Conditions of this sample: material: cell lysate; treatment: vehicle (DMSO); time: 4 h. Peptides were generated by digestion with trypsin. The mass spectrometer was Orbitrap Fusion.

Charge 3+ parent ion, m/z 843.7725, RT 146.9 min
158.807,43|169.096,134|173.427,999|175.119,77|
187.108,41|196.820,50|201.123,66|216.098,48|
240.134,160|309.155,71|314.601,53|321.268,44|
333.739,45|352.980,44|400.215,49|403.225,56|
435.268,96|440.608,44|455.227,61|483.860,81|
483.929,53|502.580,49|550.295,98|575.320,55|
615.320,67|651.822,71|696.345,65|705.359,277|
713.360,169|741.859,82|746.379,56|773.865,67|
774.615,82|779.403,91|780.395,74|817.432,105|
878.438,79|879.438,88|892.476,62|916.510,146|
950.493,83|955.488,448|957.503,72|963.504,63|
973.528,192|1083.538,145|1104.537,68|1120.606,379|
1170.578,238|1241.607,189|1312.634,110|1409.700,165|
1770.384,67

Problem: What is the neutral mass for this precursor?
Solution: Multiplying (m/z − 1.00728) by 3 gives a neutral mass of 2528.296 Da.

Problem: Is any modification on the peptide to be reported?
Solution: No modification to report.

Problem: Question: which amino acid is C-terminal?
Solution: The residue is arginine (R).

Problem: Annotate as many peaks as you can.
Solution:
ion	m/z
y1+ +R	175.119
y3+ +FL	435.268
y4+ +D	550.295
y5+ +Y	713.360
y7+ +IE	955.488
y8+ +Q	1083.538
y9+ +S	1170.578
y10+ +A	1241.607
y11+ +A	1312.634
y12+ +P	1409.700
y12++	705.359
b5+	575.320
b7+ +IE	817.432
b8+ +V	916.510
b9+ +G	973.528
b10+ +F	1120.606
y5-NH3+	696.345
b7-H2O++	400.215
b15-NH3++	779.403
int(PA)	169.096
int(SQ)	216.098
int(PAA)	240.134

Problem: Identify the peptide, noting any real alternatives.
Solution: LGFKEIEVGFPAASQIEYDFLR
How sure: 99%

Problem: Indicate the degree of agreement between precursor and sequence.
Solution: Theory gives m/z 843.7723; the error is then +0.2 ppm.